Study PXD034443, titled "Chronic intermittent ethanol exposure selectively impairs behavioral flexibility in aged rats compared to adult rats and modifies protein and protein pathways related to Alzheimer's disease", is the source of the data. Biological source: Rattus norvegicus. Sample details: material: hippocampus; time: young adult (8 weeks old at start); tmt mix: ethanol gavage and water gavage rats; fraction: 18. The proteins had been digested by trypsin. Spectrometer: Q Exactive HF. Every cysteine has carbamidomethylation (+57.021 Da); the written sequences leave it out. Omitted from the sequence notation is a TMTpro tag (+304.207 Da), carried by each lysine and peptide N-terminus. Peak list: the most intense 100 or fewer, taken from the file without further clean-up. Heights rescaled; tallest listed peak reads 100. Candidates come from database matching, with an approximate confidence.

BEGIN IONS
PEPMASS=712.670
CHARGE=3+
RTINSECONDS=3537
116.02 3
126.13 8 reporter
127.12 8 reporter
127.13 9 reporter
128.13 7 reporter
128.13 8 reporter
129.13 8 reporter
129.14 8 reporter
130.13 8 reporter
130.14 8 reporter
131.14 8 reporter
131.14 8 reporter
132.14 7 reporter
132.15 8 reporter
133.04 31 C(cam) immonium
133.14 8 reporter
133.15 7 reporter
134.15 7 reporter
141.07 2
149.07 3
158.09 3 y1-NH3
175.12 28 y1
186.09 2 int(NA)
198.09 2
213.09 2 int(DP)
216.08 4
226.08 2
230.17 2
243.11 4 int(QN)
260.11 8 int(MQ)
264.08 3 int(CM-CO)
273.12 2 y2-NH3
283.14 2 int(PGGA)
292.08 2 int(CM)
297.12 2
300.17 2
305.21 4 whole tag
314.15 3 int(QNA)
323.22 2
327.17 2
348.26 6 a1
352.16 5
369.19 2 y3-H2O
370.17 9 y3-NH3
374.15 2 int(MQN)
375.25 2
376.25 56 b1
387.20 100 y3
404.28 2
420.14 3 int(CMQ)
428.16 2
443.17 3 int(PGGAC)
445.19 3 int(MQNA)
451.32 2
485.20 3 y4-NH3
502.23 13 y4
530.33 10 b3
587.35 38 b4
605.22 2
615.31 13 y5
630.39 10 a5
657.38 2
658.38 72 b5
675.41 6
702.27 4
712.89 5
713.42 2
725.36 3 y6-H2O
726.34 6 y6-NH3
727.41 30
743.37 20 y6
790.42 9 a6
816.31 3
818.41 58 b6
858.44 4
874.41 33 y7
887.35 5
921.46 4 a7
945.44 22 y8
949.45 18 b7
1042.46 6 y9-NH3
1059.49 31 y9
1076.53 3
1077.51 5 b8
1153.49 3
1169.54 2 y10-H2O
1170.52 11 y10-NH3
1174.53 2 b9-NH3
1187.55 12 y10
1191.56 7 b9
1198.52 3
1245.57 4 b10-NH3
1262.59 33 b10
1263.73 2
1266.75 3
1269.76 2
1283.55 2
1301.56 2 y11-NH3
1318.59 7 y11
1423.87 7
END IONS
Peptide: APGGACMQNAMQLDPDR, probability 99%
Mods: only the fixed ones | Monoisotopic mass: 2134.9883 Da | Explained intensity: 87% | Cleavages seen: 14 of 16 | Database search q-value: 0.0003 | Protein match: ADP-ribosylhydrolase ARH1 (Adprh, Q02589) | Protein's organism: Rattus norvegicus | Residues the ladder does not order: P2-G3, P15-D16